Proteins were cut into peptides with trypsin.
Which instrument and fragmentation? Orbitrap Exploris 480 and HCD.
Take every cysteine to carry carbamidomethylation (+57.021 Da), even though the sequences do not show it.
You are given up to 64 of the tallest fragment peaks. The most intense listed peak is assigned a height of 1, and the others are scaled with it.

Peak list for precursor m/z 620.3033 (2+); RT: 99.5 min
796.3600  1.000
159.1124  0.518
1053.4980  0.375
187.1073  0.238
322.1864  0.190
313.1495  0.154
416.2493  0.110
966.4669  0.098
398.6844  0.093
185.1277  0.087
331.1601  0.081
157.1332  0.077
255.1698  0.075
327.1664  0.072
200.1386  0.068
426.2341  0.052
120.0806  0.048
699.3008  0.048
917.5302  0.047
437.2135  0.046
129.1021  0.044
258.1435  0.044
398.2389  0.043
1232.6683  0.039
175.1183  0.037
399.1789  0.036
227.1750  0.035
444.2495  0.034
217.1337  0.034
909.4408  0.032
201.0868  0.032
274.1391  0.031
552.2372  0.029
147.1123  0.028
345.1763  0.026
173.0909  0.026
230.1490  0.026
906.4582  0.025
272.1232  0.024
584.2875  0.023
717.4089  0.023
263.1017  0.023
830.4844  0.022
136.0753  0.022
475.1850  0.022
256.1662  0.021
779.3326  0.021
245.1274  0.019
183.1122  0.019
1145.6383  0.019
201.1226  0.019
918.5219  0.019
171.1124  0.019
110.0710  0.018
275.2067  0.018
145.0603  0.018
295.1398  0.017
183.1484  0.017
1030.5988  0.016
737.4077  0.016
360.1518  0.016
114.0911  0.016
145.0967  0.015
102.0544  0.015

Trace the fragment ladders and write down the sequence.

The precursor, m/z 620.3033 with charge state 2+, has neutral mass 1238.592 Da.

For the y series, read from the C-terminus and start from water plus a proton (19.018):
y1 175.1183: +156.1005 = R
y2 322.1864: +147.0681 = F
y3 437.2135: +115.0271 = D
y4 552.2372: +115.0237 = D
y5 699.3008: +147.0636 = F
y6 796.3600: +97.0592 = P
y7 909.4408: +113.0808 = L/I
y8 966.4669: +57.0261 = G
y9 1053.4980: +87.0311 = S
Step from the final y ion to the whole peptide (MH+): 186.10 = a mass that would fit S + V

For the b series, read from the N-terminus and start from a proton (1.007):
b2 187.1073: +186.1000 = a mass that would fit S + V
b3 274.1391: +87.0318 = S
b4 331.1601: +57.0210 = G

Combined: [186.1000 Da]SGLPFDDFR. These steps give only the mass of each gap. Read L as L or I.

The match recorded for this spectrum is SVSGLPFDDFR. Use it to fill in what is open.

186.1000 Da is SV, whose residues add up to 186.100.
The peptide's calculated mass is 1238.593 Da.

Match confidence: very high
Explained peaks:
120.0806 immonium F
145.0603 internal-SG
159.1124 a2
171.1124 internal-GL
175.1183 y1
187.1073 b2
217.1337 internal-PF-CO
245.1274 internal-PF
258.1435 internal-SGL
263.1017 internal-FD
274.1391 b3
313.1495 b4-H2O
322.1864 y2
331.1601 b4
360.1518 internal-PFD
398.6844 y6^2
426.2341 b5-H2O
437.2135 y3
552.2372 y4
699.3008 y5
779.3326 y6-NH3
796.3600 y6
909.4408 y7
966.4669 y8
1053.4980 y9